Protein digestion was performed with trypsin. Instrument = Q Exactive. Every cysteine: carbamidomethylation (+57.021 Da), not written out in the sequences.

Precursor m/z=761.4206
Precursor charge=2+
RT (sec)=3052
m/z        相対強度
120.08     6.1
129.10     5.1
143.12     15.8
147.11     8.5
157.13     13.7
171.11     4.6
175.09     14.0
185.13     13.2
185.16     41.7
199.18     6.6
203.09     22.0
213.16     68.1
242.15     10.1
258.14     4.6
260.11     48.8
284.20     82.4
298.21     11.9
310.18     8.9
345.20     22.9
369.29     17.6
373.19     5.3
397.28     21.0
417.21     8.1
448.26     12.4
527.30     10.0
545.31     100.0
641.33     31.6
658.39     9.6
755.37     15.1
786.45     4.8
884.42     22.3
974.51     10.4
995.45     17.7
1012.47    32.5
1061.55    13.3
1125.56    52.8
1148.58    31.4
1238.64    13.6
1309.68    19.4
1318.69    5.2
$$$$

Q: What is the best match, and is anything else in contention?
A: VLAIIQENPSFYK (99%)

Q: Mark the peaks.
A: {"120.08": "Imm-F", "129.10": "y1-H2O", "147.11": "y1", "157.13": "internal LA-CO", "185.13": "internal LA", "185.16": "a2", "213.16": "b2", "242.15": "internal IQ", "284.20": "b3", "298.21": "internal LAI", "310.18": "y2", "369.29": "a4", "397.28": "b4", "641.33": "y5", "755.37": "y6", "884.42": "y7", "995.45": "y8-NH3", "1012.47": "y8", "1125.56": "y9", "1238.64": "y10", "1309.68": "y11"}
Apparently also in the isolation window: MAGISSGMQLPPGFK/2 at m/z 760.88, with b2 203.09, b3 260.11, b4 373.19, y4 448.26, y5 545.31, y6 658.39, y7 786.45, y9 974.51, y10 1061.55, y11 1148.58, y13 1318.69